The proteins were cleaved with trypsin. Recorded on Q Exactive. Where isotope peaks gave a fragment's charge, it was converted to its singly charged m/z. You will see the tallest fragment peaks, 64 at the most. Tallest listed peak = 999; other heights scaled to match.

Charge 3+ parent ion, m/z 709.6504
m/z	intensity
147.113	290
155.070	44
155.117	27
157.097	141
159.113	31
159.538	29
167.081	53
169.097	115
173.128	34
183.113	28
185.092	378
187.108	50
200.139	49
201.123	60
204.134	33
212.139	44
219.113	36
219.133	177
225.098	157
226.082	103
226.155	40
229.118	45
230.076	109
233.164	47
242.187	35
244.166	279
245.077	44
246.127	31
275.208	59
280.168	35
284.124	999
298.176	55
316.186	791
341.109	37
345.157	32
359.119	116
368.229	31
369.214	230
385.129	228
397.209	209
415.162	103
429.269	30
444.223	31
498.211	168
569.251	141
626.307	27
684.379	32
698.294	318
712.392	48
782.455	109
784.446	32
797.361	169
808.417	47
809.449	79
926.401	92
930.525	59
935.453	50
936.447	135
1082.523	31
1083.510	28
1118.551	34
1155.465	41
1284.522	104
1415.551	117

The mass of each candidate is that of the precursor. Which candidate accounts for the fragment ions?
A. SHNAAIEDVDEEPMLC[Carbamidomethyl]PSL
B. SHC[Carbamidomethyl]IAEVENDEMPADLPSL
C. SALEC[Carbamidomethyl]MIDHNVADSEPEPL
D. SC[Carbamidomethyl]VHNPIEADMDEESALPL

Which one? B, SHC[Carbamidomethyl]IAEVENDEMPADLPSL.

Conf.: very strong
Labelled peaks: 219.133 is y2, 316.186 is y3, 429.269 is y4, 712.392 is y7, 225.098 is b2, 385.129 is b3, 498.211 is b4, 569.251 is b5, 698.294 is b6, 797.361 is b7, 926.401 is b8, 1155.465 is b10, 1284.522 is b11, 1415.551 is b12, 201.123 is y2-H2O, 298.176 is y3-H2O, 284.124 is int. PAD, 341.109 is int. END-H2O, 345.157 is int. C[Carbamidomethyl]IA, 359.119 is int. END, 397.209 is int. PADL, 415.162 is int. MPAD